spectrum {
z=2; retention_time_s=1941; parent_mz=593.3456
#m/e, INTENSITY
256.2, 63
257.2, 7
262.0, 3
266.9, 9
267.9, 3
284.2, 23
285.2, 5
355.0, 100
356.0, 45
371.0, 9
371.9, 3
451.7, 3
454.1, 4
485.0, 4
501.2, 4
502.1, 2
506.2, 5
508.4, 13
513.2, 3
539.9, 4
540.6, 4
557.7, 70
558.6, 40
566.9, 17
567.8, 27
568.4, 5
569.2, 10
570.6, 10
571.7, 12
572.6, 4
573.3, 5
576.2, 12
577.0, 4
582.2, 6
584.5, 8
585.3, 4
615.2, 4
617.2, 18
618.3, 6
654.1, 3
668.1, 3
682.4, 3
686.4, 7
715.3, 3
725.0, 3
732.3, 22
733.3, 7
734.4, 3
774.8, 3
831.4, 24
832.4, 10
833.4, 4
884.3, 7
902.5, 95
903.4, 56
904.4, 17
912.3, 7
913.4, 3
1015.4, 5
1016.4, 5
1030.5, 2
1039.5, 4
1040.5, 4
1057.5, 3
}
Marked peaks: 262.0: y2 | 617.2: y5 | 732.3: y6 | 831.4: y7 | 902.5: y8 | 451.7: y8++ | 1015.4: y9 | 508.4: y9++ | 284.2: b2 | 355.0: b3 | 454.1: b4 | 569.2: b5 | 682.4: b6 | 1039.5: b9 | 715.3: y6-NH3 | 884.3: y8-H2O | 256.2: a2 | 584.5: parent-H2O++ | 618.3: y5 iso1 | 733.3: y6 iso1 | 832.4: y7 iso1 | 903.4: y8 iso1
Plausible peptides: {"(cam)-IIAVDINKDK": "probable, 85%", "something unlisted": "unlikely, 15%"}
PTMs: carbamidomethylation on the N-terminus
Elemental formula: C52H92N14O17
Calculated monoisotopic mass: 1184.6765 Da
Matched intensity: 56%
Cleavages seen: 8 of 9
Observed mass: 1184.677 Da
Order taken from the database: N7-K8

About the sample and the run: Sample conditions: material: liver. Peptides were produced with trypsin as the protease. Fragmentation type: CID. Fragment masses are of low resolution, good to about 0.5 m/z.